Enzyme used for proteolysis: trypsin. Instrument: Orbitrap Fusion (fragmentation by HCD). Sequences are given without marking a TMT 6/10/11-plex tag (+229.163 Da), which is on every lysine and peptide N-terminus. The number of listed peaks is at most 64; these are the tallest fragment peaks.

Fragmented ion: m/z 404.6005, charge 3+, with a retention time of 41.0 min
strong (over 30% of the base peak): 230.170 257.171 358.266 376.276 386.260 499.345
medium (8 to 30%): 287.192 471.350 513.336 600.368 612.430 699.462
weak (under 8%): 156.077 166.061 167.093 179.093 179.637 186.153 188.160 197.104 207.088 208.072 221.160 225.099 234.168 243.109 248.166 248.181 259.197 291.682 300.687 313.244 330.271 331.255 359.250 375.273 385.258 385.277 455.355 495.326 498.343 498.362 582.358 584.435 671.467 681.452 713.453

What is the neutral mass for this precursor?
Take the m/z, subtract 1.00728, multiply what remains by 3, and you get 1210.780 Da.

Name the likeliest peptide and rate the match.
GVLLSHK 0.99

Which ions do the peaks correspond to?
y1 +K: 376.276
y2 +H: 513.336
y2++: 257.171
y3 +S: 600.368
y3++: 300.687
y4 +L: 713.453
b1 +G: 287.192
b2 +V: 386.260
b3 +L: 499.345
b4 +L: 612.430
b5 +S: 699.462
y1-NH3: 359.250
y2-H2O: 495.326
y3-H2O: 582.358
y3-H2O++: 291.682
b5-H2O: 681.452
a1: 259.197
a2: 358.266
a3: 471.350
a4: 584.435
a5: 671.467
internal SH-CO: 197.104
internal SH-H2O: 207.088
internal SH: 225.099
cleaved tag: 230.170

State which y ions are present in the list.
y1, y2, y3 and y4.